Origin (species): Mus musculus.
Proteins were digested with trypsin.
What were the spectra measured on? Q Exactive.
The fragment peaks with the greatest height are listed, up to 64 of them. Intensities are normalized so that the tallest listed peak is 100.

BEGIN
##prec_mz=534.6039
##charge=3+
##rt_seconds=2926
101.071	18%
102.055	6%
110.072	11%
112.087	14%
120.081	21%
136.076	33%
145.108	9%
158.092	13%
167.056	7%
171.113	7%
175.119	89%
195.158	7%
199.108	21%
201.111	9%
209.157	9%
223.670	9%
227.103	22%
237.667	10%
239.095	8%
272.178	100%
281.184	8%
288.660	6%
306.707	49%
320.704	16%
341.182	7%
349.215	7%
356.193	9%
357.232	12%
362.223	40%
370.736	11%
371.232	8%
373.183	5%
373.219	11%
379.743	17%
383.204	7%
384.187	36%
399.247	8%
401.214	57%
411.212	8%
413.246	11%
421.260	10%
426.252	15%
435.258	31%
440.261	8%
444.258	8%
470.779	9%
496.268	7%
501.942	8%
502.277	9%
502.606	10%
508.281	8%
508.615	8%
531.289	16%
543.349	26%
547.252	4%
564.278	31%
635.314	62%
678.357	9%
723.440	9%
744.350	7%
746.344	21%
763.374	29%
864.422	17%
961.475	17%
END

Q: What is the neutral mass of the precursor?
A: By the relation M = (m/z − 1.00728) × 3, M is 1600.790 Da.

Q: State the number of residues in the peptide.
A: Peptide length = 11 residues.

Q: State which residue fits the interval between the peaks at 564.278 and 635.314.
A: Spacing 71.036 -> alanine (A), residue mass 71.037.

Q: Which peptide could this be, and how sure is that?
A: [iTRAQ4plex]-K[iTRAQ4plex]GS[Phospho]PTQAYPER
Reliability: 99%

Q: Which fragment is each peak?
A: 101.07 is immonium Q, 102.06 is immonium E, 112.09 is immonium R-NH3, 136.08 is immonium Y, 145.11 is cleaved tag, 158.09 is y1-NH3+, 171.11 is int PT-CO, 175.12 is y1+, 199.11 is int PT, 201.11 is y3++, 209.16 is b1++, 227.10 is int PE, 237.67 is b2++, 272.18 is b3-H3PO4++, 320.70 is b4-H3PO4++, 371.23 is b5-H3PO4++, 373.18 is y6-H2O++, 383.20 is y3-H2O+, 384.19 is y3-NH3+, 401.21 is y3+, 411.21 is b5-H2O++, 435.26 is b6-H3PO4++, 470.78 is b7-H3PO4++, 501.94 is parent-H3PO4+++, 502.28 is parent-H3PO4+++ isotope, 502.61 is parent-H3PO4+++ 2nd isotope, 543.35 is b3-H3PO4+, 547.25 is y4-NH3+, 564.28 is y4+, 635.31 is y5+, 746.34 is y6-NH3+, 763.37 is y6+, 864.42 is y7+, 961.48 is y8+

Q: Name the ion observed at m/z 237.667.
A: The peak at m/z 237.667 is the ion b2++, which here means the first 2 residues (KG), charge 2+.

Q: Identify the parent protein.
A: Protein FAM83H (Fam83h, Q148V8), residues 902 to 912.

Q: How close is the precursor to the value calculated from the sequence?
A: Referenced to the computed m/z of 534.6024, the error is +2.8 ppm.

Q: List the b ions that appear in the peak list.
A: b1 and b2.